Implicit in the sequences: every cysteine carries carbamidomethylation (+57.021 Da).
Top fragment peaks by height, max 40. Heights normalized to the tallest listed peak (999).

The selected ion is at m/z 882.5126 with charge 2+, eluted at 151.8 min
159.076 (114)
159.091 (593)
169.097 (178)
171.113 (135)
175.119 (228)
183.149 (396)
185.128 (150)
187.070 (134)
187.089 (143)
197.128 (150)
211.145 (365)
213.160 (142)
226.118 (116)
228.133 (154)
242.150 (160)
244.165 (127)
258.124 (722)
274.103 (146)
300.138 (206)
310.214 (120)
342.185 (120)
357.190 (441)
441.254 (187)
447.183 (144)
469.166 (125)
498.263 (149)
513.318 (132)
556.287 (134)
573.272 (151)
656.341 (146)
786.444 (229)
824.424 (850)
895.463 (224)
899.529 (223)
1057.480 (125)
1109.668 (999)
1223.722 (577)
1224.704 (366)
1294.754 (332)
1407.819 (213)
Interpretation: AWVLANPIISSVIAGPR - near certain, 99%
Modifications: none
Monoisotopic mass: 1763.0094 Da
Matched intensity: 58%
Cleavages seen: 9 of 16
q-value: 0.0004
From protein: Aldo/keto oxidoreductase, NADP-binding (mocA, Q1LAP0)
Residues: 272-288
Measured neutral mass: 1763.011 Da
Peptide ends: one end was not made by the enzyme
Order not shown by the fragments: A1-W2, P7-I8, S10-V12, I13-P16
Identified fragments: 175.119 (y1); 513.318 (y5); 786.444 (y8); 899.529 (y9); 1109.668 (y11); 1223.722 (y12); 1294.754 (y13); 1407.819 (y14); 258.124 (b2); 357.190 (b3); 183.149 (int. PI-CO); 185.128 (int. LA); 211.145 (int. PI); 213.160 (int. VL); 226.118 (int. AGP); 242.150 (int. IAG); 159.091 (Imm-W)

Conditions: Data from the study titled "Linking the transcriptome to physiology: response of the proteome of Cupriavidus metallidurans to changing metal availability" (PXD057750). Origin (species): Cupriavidus metallidurans CH34. Ultrasonication, ultracentrifugation into soluble and membrane fractions, SP3 digestion with trypsin/Lys-C, C18 cleanup; 180 min nanoLC gradient, Orbitrap Exploris 480 with FAIMS, label-free. Conditions of this sample: medium: Tris-buffered mineral salt medium with sodium gluconate. Digestion of the proteins employed trypsin. Spectra were recorded on Orbitrap Exploris 480 using HCD fragmentation.